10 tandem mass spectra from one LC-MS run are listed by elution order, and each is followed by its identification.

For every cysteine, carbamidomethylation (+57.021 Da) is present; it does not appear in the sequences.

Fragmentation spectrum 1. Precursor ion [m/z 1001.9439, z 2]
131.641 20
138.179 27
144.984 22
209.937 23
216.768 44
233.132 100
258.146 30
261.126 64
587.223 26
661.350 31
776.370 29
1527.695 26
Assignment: M[Oxidation]ISQVNCYNTDGQTVEK - very likely, 90%
Chemical formula: C81H131N23O32S2; Calculated mass: 2001.8772 Da; Mass error: -2.0 ppm; Backbone bonds with an ion: 4 of 16; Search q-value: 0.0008; Taxon: Anncaliia algerae; Neutral mass: 2001.873 Da; Order not fixed by the main ion series: M1-I2, S3-Q4, V5-T10, G12-K17
Marked peaks: a2+ at 233.13; b2+ at 261.13; y6+ at 661.35; y2-H2O+ at 258.15; y7+ at 776.37; y13+ at 1527.70

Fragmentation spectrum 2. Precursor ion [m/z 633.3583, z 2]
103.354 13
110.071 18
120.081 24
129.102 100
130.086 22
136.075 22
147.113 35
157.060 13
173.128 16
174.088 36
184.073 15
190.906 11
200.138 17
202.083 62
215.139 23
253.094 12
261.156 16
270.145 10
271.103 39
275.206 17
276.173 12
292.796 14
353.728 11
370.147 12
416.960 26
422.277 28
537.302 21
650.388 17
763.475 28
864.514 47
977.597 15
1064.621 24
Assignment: NSSLTLIDFKK - near certain, 99%
Chemical formula: C57H96N14O18; Calculated mass: 1264.7027 Da; Mass error: -0.5 ppm; Backbone bonds with an ion: 9 of 10; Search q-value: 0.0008; Taxon: Anncaliia algerae; Neutral mass: 1264.702 Da; Order not fixed by the main ion series: N1-S2
Marked peaks: y1-H2O+ at 129.10; b2+ at 202.08; y7+ at 864.51; b3-H2O+ at 271.10; a2+ at 174.09; y1+ at 147.11; y6+ at 763.48; y3+ at 422.28; y9+ at 1064.62; immonium F at 120.08; internal-LT at 215.14; y1-NH3+ at 130.09; y4+ at 537.30; y5+ at 650.39; y2+ at 275.21; y8+ at 977.60; b2-H2O+ at 184.07; internal-FK at 276.17

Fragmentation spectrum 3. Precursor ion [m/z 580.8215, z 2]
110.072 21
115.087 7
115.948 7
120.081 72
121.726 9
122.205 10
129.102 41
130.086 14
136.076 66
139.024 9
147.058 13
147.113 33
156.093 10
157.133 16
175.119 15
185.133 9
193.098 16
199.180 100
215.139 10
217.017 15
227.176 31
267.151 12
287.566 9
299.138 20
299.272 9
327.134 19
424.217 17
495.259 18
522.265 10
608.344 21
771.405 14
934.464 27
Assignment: LIYYLANYK - near certain, 99%
Chemical formula: C58H85N11O14; Calculated mass: 1159.6277 Da; Mass error: +0.6 ppm; Backbone bonds with an ion: 6 of 8; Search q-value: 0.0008; Taxon: Anncaliia algerae; Neutral mass: 1159.628 Da; Order not fixed by the main ion series: N7-Y8
Marked peaks: a2+ at 199.18; immonium Y at 136.08; y1-H2O+ at 129.10; y1+ at 147.11; b2+ at 227.18; y7+ at 934.46; y5+ at 608.34; internal-YY-CO at 299.14; internal-YY at 327.13; y4+ at 495.26; y3+ at 424.22; y1-NH3+ at 130.09; y6+ at 771.41

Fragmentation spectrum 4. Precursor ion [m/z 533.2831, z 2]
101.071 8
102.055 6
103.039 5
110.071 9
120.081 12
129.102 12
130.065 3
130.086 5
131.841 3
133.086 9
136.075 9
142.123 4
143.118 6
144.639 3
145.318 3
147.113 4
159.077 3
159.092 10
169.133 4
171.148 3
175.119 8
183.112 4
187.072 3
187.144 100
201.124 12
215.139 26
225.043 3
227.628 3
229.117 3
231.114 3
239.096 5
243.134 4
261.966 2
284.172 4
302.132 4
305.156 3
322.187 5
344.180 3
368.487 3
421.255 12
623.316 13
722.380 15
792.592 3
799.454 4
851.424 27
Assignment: TLEVSDVFR - near certain, 99%
Chemical formula: C47H76N12O16; Calculated mass: 1064.5502 Da; Mass error: +1.3 ppm; Backbone bonds with an ion: 6 of 8; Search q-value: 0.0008; Taxon: Anncaliia algerae; Neutral mass: 1064.552 Da; Order not fixed by the main ion series: T1-L2, S5-D6
Marked peaks: a2+ at 187.14; y7+ at 851.42; b2+ at 215.14; y6+ at 722.38; y5+ at 623.32; internal-EV-CO at 201.12; immonium F at 120.08; y3+ at 421.26; y1+ at 175.12; immonium E at 102.06; y2+ at 322.19; internal-LE at 243.13; b3+ at 344.18; internal-EV at 229.12

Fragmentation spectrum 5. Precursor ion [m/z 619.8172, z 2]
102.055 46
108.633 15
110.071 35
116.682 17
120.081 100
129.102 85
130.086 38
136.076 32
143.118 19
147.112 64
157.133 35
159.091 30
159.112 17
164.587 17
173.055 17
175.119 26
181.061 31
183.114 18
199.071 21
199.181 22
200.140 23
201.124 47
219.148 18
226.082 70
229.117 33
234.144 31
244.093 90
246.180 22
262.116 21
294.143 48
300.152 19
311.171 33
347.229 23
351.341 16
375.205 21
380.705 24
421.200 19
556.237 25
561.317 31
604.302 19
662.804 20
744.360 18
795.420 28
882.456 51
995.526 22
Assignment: ENISSFVDLSK - near certain, 99%
Chemical formula: C54H87N13O20; Calculated mass: 1237.6190 Da; Mass error: +0.7 ppm; Backbone bonds with an ion: 7 of 10; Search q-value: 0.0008; Taxon: Anncaliia algerae; Neutral mass: 1237.620 Da; Order not fixed by the main ion series: E1-N2, S5-F6, V7-D8
Marked peaks: immonium F at 120.08; b2+ at 244.09; y1-H2O+ at 129.10; b2-H2O+ at 226.08; y1+ at 147.11; y8+ at 882.46; internal-IS at 201.12; a1+ at 102.06; y1-NH3+ at 130.09; internal-DL at 229.12; y5+ at 561.32; y2+ at 234.14; y7+ at 795.42; y3+ at 347.23; y9+ at 995.53; internal-IS-H2O at 183.11

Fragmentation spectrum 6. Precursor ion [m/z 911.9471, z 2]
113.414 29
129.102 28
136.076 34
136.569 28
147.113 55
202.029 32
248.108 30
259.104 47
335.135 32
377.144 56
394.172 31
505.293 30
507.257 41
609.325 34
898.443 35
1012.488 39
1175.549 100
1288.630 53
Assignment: ISNGYIYNSTTSFLDK - very likely, 90%
Chemical formula: C82H123N19O28; Calculated mass: 1821.8785 Da; Mass error: +0.6 ppm; Backbone bonds with an ion: 6 of 15; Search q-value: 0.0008; Taxon: Anncaliia algerae; Neutral mass: 1821.880 Da; Order not fixed by the main ion series: I1-Y5, Y7-N8, S12-D15
Marked peaks: y10+ at 1175.55; y1+ at 147.11; y11+ at 1288.63; internal-SNG at 259.10; b9+ at 1012.49; y8+ at 898.44; immonium Y at 136.08; y5+ at 609.33; internal-NGY at 335.14; y1-H2O+ at 129.10

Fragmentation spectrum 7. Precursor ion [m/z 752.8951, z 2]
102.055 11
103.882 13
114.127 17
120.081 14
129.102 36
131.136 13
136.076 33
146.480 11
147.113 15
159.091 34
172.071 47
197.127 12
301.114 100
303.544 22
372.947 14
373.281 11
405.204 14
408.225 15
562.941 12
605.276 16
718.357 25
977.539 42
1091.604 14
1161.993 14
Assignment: NGEINPCYALLIK - near certain, 99%
Chemical formula: C67H109N17O20S; Calculated mass: 1503.7756 Da; Mass error: +0.1 ppm; Backbone bonds with an ion: 4 of 12; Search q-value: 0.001; Taxon: Anncaliia algerae; Neutral mass: 1503.776 Da; Order not fixed by the main ion series: N1-G2, I4-L10
Marked peaks: b3+ at 301.11; b2+ at 172.07; y1-H2O+ at 129.10; immonium Y at 136.08; internal-PCYALL at 718.36; internal-PCYAL at 605.28; y1+ at 147.11; immonium E at 102.06; y3+ at 373.28

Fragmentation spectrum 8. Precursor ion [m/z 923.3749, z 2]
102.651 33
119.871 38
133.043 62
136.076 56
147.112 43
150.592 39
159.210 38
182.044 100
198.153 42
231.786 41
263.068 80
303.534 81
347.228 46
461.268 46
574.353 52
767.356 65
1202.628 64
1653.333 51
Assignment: DM[Oxidation]CGGCDALM[Oxidation]ELNSLK - very likely, 90%
Chemical formula: C71H120N20O29S4; Calculated mass: 1844.7413 Da; Mass error: -3.3 ppm; Backbone bonds with an ion: 5 of 15; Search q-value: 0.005; Taxon: Anncaliia algerae; Neutral mass: 1844.735 Da; Order not fixed by the main ion series: D1-M2, C3-E11, S14-L15
Marked peaks: b2+ at 263.07; immonium C(cam) at 133.04; y5+ at 574.35; y4+ at 461.27; y3+ at 347.23; y1+ at 147.11

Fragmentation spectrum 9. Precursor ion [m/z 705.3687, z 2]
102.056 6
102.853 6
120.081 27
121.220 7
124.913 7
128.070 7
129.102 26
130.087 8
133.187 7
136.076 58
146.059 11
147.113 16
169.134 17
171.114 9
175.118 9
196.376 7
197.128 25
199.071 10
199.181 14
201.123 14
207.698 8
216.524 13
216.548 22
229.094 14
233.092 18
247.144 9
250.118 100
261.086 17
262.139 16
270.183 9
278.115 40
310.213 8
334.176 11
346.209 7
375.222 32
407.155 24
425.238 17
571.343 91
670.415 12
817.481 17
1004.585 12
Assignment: NYESVFVPVIDK - near certain, 99%
Chemical formula: C66H100N14O20; Calculated mass: 1408.7238 Da; Mass error: -0.7 ppm; Backbone bonds with an ion: 8 of 11; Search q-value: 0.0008; Taxon: Anncaliia algerae; Neutral mass: 1408.723 Da; Order not fixed by the main ion series: N1-Y2, S4-V5, P8-V9
Marked peaks: a2+ at 250.12; y5+ at 571.34; immonium Y at 136.08; b2+ at 278.12; y3+ at 375.22; immonium F at 120.08; y1-H2O+ at 129.10; internal-VP at 197.13; b3+ at 407.16; y7+ at 817.48; b2-NH3+ at 261.09; internal-VP-CO at 169.13; internal-PVID at 425.24; y2+ at 262.14; y1+ at 147.11; y6+ at 670.42; internal-SVF at 334.18; internal-VF at 247.14; y1-NH3+ at 130.09; internal-PVI at 310.21; internal-VFV at 346.21; immonium E at 102.06

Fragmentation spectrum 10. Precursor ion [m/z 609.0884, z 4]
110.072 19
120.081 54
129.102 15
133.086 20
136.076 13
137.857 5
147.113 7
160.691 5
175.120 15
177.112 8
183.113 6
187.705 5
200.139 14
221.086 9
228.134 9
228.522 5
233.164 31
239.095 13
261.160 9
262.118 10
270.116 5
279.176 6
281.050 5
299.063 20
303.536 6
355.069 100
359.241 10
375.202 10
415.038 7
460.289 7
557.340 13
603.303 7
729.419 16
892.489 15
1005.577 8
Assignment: LFNLVDKFNVTHLYTAPTAIR - very likely, 90%
Chemical formula: C114H177N29O30; Calculated mass: 2432.3216 Da; Mass error: +1.2 ppm; Backbone bonds with an ion: 9 of 20; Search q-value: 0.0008; Taxon: Anncaliia algerae; Neutral mass: 2432.324 Da; Order not fixed by the main ion series: L1-F2, L4-H12, T15-A16, A19-I20
Marked peaks: immonium F at 120.08; a2+ at 233.16; immonium H at 110.07; y7+ at 729.42; y8+ at 892.49; y1+ at 175.12; internal-NL-CO at 200.14; y5+ at 557.34; immonium Y at 136.08; y3+ at 359.24; b3+ at 375.20; internal-FN at 262.12; b2+ at 261.16; internal-NL at 228.13; y9+ at 1005.58; y4+ at 460.29; y5++ at 279.18

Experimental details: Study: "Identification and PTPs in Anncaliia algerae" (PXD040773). Source species: Anncaliia algerae. Recorded for this sample: material: purified polar tubes from germinated spores; extract: total extract: 2.5% SDS with 100 mM DTT. For digestion, trypsin was used. These are HCD spectra acquired on Q Exactive HF.